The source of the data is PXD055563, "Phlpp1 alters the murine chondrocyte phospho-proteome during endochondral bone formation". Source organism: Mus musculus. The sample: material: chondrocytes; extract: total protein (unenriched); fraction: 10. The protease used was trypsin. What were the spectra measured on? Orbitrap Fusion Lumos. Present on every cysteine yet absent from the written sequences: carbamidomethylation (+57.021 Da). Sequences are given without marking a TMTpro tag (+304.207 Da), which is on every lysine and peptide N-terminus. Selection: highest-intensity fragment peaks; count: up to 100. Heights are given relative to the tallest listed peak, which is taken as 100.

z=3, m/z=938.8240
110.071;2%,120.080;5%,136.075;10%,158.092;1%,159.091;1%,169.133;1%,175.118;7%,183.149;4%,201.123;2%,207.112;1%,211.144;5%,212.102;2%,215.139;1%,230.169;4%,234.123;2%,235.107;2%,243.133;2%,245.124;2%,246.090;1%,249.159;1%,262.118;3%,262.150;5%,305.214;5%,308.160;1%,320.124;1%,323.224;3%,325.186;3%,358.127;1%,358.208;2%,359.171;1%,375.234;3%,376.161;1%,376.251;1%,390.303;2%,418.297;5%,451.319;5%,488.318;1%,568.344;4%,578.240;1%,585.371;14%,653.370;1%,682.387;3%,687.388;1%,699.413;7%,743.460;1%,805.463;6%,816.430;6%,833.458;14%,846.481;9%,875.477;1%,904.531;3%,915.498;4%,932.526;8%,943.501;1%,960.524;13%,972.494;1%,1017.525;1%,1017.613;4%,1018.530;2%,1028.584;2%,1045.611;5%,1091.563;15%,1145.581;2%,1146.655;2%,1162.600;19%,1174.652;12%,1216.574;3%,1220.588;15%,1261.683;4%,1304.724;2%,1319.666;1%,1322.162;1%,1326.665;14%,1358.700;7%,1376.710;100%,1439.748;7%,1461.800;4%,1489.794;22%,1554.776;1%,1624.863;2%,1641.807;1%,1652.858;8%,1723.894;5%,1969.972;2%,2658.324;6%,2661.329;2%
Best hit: RGWEVLESDLYAMNFNPIISR (0.99)
Explained intensity: 80%
Bond coverage: 17 of 20
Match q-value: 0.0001
Species: Mus musculus
Precursor neutral mass: 2813.450 Da
Order taken from the database: R1-E4
Ions assigned: y1 175.118, y2 262.150, y3 375.234, y4 488.318, y5 585.371, y6 699.413, y7 846.481, y8 960.524, y9 1091.563, y10 1162.600, b4 833.458, b5 932.526, b6 1045.611, b7 1174.652, b8 1261.683, b9 1376.710, b10 1489.794, b11 1652.858, b12 1723.894, y1-NH3 158.092, y2-NH3 245.124, y3-NH3 358.208, y5-NH3 568.344, y6-NH3 682.387, y8-NH3 943.501, y10-NH3 1145.581, b3-NH3 687.388, b4-NH3 816.430, b5-NH3 915.498, b6-NH3 1028.584, b9-H2O 1358.700, a4 805.463, a5 904.531, a6 1017.613, a7 1146.655, a10 1461.800, a11 1624.863, PI-CO internal 183.149, IS internal 201.123, YA-CO internal 207.112, PI internal 211.144, NP internal 212.102, LE-CO internal 215.139, NF-CO internal 234.123, YA internal 235.107, LE internal 243.133, MN internal 246.090, NF internal 262.118, NPI internal 325.186, FNP internal 359.171, NFN internal 376.161, imm(F) 120.080, imm(Y) 136.075, imm(W) 159.091, whole tag 305.214